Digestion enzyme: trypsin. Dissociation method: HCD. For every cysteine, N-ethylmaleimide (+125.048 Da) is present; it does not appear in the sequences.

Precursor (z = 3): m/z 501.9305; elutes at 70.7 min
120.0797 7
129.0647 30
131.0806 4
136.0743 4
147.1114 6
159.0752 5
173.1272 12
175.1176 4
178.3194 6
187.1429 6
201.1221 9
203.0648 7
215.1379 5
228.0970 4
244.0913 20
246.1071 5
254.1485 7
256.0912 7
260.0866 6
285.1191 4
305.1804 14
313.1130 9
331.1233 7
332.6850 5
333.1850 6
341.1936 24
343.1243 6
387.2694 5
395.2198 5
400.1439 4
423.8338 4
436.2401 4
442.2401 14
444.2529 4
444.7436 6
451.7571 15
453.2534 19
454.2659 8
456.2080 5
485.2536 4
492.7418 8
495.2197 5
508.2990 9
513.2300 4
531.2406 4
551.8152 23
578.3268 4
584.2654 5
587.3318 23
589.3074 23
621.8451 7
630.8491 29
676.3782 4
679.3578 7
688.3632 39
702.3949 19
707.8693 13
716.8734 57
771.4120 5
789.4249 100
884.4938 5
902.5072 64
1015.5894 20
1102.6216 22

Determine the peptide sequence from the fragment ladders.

Converting the precursor at m/z 501.9305 (3+) to neutral mass gives 1502.770 Da.

y series, reading in from the C-terminus, initial value water plus a proton (19.018):
y1 147.1114: +128.0936 = K
y3 305.1804: +158.0690 = tentatively A + S, or G + T, order unknown
y4 442.2401: +137.0597 = H
y5 589.3074: +147.0673 = F
y6 702.3949: +113.0875 = L/I
y7 789.4249: +87.0300 = S
y8 902.5072: +113.0823 = L/I
y9 1015.5894: +113.0822 = L/I
y10 1102.6216: +87.0322 = S
Beyond the last y ion, up to the whole peptide (MH+): 401.16 = residues not identified by this step

Start at 1.007 (a proton) and follow the b series from the N-terminus:
b? 129.0647: +128.0574 = tentatively Q, or A + G, order unknown
b? 244.0913: +115.0266 = D
b? 331.1233: +87.0320 = S

Joining the ladders at b 331.1233 and y 1102.6216: 71.04 = A

These singly charged ions give only part of the sequence: [gap 128.0574]DSASLLSLFH[gap 158.0690]K. Read L as L or I.

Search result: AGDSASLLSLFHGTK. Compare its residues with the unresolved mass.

- AG: calculated 128.059, observed 128.0574
- GT: calculated 158.069, observed 158.0690
The whole peptide comes to 1502.773 Da, against 1502.770 measured.

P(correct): 99%
Peak assignments:
147.1114	y1
305.1804	y3
442.2401	y4
589.3074	y5
702.3949	y6
789.4249	y7
395.2198	y7 2+
902.5072	y8
451.7571	y8 2+
1015.5894	y9
508.2990	y9 2+
1102.6216	y10
551.8152	y10 2+
587.3318	y11 2+
630.8491	y12 2+
688.3632	y13 2+
716.8734	y14 2+
129.0647	b2
244.0913	b3
331.1233	b4
771.4120	y7-H2O
884.4938	y8-H2O
578.3268	y11-H2O 2+
621.8451	y12-H2O 2+
679.3578	y13-H2O 2+
707.8693	y14-H2O 2+
313.1130	b4-H2O
584.2654	b7-H2O
131.0806	int(SA-CO)
159.0752	int(SA)
173.1272	int(SL-CO)
201.1221	int(SL)
203.0648	int(DS)
228.0970	int(SAS-H2O)
246.1071	int(SAS)
260.0866	int(GDS)
120.0797	F immonium